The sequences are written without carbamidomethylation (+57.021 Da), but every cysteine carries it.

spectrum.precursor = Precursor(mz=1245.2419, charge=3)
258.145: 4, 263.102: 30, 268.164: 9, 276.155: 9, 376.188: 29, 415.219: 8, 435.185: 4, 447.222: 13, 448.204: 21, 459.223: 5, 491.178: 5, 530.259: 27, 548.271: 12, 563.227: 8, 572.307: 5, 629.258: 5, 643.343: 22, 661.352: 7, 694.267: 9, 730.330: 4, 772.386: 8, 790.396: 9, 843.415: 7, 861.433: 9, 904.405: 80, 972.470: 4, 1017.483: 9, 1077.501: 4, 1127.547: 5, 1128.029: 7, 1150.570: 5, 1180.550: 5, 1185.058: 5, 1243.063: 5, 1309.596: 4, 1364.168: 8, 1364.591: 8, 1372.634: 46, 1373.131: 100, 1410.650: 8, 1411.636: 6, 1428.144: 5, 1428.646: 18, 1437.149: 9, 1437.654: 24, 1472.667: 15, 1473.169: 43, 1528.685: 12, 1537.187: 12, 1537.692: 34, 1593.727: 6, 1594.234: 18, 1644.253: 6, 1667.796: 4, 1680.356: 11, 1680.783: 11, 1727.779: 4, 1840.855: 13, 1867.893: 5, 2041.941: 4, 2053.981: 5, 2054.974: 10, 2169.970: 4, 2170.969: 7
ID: DFIATLEAEPYDDTVGETVEKTEYIPLMDGDEK
Match confidence: very strong
Calculated monoisotopic mass: 3732.7128 Da
Matched intensity: 87%
Bond coverage: 22 of 32
Precursor neutral mass: 3732.704 Da
Peak assignments:
- y2, 276.16
- y4, 448.20
- y5, 563.23
- y6, 694.27
- y8, 904.41
- y9, 1017.48
- y10, 1180.55
- y11, 1309.60
- y12, 1410.65
- y14, 1667.80
- y16, 1867.89
- y18, 2053.98
- y20++, 1127.55
- y21++, 1185.06
- y24++, 1372.63
- y25++, 1437.15
- y26++, 1472.67
- y27++, 1537.19
- y28++, 1593.73
- y29++, 1644.25
- b2, 263.10
- b3, 376.19
- b4, 447.22
- b5, 548.27
- b6, 661.35
- b7, 790.40
- b8, 861.43
- b15, 1680.78
- y2-H2O, 258.15
- y25-H2O++, 1428.14
- y25-NH3++, 1428.65
- y27-NH3++, 1528.69
- y31-NH3++, 1727.78
- b5-H2O, 530.26
- b6-H2O, 643.34
- b7-H2O, 772.39
- b8-H2O, 843.42
- b9-H2O, 972.47
- internal ATLE, 415.22
- internal PYDD, 491.18
- internal PLMDGD, 629.26
- y24++ M+1, 1373.13
- y25++ M+1, 1437.65
- y26++ M+1, 1473.17
- y27++ M+1, 1537.69
- y28++ M+1, 1594.23
- y18 M+1, 2054.97

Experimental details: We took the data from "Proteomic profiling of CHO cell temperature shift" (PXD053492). Species sampled: Cricetulus griseus. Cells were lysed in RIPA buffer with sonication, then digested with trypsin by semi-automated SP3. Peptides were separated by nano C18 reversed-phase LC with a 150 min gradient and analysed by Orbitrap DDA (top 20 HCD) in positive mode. Sample conditions: strain: CHO-K1 (monoclonal antibody producing); material: cells; medium: SFM-II; treatment: 37 °C (no shift). Cleavage enzyme: trypsin. Fragmentation was carried out by HCD, with Orbitrap Eclipse as the instrument.